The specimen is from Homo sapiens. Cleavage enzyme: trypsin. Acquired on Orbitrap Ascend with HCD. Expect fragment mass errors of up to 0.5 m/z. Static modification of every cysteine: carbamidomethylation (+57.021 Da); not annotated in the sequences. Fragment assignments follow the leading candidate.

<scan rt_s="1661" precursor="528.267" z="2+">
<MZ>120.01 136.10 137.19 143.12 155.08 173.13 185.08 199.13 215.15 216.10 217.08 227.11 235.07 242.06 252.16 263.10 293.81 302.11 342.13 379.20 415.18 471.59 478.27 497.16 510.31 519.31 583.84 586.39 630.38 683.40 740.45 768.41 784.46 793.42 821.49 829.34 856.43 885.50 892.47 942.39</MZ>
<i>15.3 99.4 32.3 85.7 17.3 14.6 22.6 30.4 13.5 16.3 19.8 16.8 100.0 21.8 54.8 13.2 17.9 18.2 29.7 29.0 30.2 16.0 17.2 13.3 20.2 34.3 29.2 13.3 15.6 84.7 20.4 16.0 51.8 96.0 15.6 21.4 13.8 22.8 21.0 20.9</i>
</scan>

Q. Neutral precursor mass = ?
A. Neutral mass = 2 × (m/z − 1.00728) = 1054.519 Da.

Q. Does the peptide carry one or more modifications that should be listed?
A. Yes. To be listed: a heavy SILAC label on K8.

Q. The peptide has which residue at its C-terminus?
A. That is lysine (K).

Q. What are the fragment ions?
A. y1 +K(+8.01) at 155.08 | y2 +P at 252.16 | y3 +Y at 415.18 | y6 +SQY at 793.42 | y7 +V at 892.47 | b2 +YV at 263.10 | b4 +SQ at 478.27 | a2 at 235.07 | prec-H2O^2 at 519.31

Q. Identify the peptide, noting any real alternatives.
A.
* YVSQYYPK(+8.01) (prob. 99%)

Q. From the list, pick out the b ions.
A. b2 and b4.

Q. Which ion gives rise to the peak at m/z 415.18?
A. That peak, m/z 415.18, is y3: the last 3 residues (YPK), charge 1+.